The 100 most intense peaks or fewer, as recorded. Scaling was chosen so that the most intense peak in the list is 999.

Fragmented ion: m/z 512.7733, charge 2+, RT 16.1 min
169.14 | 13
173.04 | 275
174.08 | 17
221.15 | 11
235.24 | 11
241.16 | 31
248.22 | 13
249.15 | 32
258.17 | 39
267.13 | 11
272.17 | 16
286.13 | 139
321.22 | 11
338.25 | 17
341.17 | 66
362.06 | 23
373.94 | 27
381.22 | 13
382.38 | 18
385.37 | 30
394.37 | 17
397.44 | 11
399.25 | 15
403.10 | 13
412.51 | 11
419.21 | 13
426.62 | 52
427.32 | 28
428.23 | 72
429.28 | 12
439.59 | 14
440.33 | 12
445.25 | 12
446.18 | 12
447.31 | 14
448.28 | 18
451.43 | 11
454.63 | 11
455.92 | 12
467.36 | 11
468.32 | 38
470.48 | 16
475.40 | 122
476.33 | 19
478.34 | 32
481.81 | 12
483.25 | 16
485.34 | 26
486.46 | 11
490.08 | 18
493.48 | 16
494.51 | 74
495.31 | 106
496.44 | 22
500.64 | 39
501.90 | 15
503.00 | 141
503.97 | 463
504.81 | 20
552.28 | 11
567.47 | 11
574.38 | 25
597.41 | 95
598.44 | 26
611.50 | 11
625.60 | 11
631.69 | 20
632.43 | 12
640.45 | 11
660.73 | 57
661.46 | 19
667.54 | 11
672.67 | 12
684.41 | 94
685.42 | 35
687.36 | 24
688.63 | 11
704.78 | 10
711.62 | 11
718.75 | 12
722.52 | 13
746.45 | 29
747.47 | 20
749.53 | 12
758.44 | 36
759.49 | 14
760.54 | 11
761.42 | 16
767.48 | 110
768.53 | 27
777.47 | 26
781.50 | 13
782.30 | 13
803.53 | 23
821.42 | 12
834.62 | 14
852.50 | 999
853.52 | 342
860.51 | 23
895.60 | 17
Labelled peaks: y2 at 173.04, y4 at 341.17, y5 at 428.23, y8 at 767.48, b2 at 258.17, b4 at 468.32, b5 at 597.41, b6 at 684.41, b8 at 852.50, b9(2+) at 475.40, b2-NH3 at 241.16, p-H2O(2+) at 503.97, y5 13C at 429.28, b5 13C at 598.44, b6 13C at 685.42, y8 13C at 768.53, b8 13C at 853.52
Best match: TRPIESPAPG
Assignment confidence: 0.99
Mods: none
Formula: C44H73N13O15
Calculated monoisotopic mass: 1023.5349 Da
Mass error: -2.8 ppm
Explained intensity: 61%
Bond coverage: 6 of 9
From protein: ATP synthase subunit alpha (atpA, P37808)
Precursor neutral mass: 1023.532 Da
Order not fixed by the main ion series: T1-R2, P3-I4, P7-A8

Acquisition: Sample source (organism): Bacillus subtilis subsp. subtilis str. 168. Cleaved with trypsin. Fragment ions were generated by CID. Fragment masses are of low resolution, good to about 0.5 m/z.